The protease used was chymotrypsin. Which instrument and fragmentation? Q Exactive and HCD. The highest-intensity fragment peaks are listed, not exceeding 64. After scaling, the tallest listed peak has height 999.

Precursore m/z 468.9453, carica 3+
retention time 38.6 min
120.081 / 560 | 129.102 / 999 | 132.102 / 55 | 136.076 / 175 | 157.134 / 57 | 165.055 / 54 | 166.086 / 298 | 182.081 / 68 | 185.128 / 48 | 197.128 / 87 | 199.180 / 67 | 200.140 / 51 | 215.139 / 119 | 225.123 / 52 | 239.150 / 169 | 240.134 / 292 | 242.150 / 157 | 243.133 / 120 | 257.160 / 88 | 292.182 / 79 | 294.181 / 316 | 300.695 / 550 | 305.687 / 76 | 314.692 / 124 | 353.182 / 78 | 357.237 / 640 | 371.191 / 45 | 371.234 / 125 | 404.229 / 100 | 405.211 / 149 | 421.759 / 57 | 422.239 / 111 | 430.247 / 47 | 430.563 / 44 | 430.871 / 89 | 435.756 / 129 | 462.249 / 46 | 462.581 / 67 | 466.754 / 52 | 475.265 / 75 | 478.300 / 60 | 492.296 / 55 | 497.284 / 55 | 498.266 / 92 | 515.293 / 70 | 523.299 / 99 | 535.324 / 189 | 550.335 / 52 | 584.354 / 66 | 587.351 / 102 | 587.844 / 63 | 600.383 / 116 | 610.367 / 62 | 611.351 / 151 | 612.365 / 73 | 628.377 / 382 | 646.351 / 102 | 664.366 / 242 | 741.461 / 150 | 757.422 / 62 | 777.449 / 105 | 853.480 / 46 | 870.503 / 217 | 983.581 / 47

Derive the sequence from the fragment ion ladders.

The precursor, m/z 468.9453 with charge state 3+, has neutral mass 1403.814 Da.

Here is the y series, read from the C-terminus and starting from water plus a proton (19.018):
y1 166.086: +147.068 = F
y2 294.181: +128.095 = K
y3 422.239: +128.058 = Q
y4 535.324: +113.085 = L/I
y5 664.366: +129.042 = E
y6 777.449: +113.083 = L/I
Between the last y ion and the whole peptide (MH+): 627.37 = a gap, not read here

b ladder as read from the N-terminus, with a proton (1.007) as the base:
b 515.293: +514.286 = a gap, not read here
b 628.377: +113.084 = L/I
b 741.461: +113.084 = L/I
b 870.503: +129.042 = E
b 983.581: +113.078 = L/I
MH+ less water exceeds the last b ion by 403.23, corresponding to a gap, not read here

That gives <gap 514.286>LLELQKF; these steps do not settle the rest. L stands for leucine or isoleucine, which have the same mass.

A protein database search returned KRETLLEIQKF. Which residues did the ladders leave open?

514.286 Da is KRET, whose residues add up to 514.286.
Total: 1403.814 Da calculated, 1403.814 Da from the precursor.

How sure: 99%
Peak assignments:
y1 +F 166.09
y2 +K 294.18
y3 +Q 422.24
y4 +I 535.32
y5 +E 664.37
y6 +L 777.45
b4 515.29
b5 +L 628.38
b5(2+) 314.69
b6 +L 741.46
b6(2+) 371.23
b7 +E 870.50
b7(2+) 435.76
b8 +I 983.58
b8(2+) 492.30
y3-H2O 404.23
y3-NH3 405.21
y5-H2O 646.35
b4-H2O 497.28
b4-NH3 498.27
b5-H2O 610.37
b5-NH3 611.35
b5-H2O(2+) 305.69
b7-NH3 853.48
a5 600.38
int TL-H2O 197.13
int TL 215.14
int LE-H2O 225.12
int IQ 242.15
int LE 243.13
int QK 257.16
int EIQ-H2O 353.18
int EIQ 371.19
imm F 120.08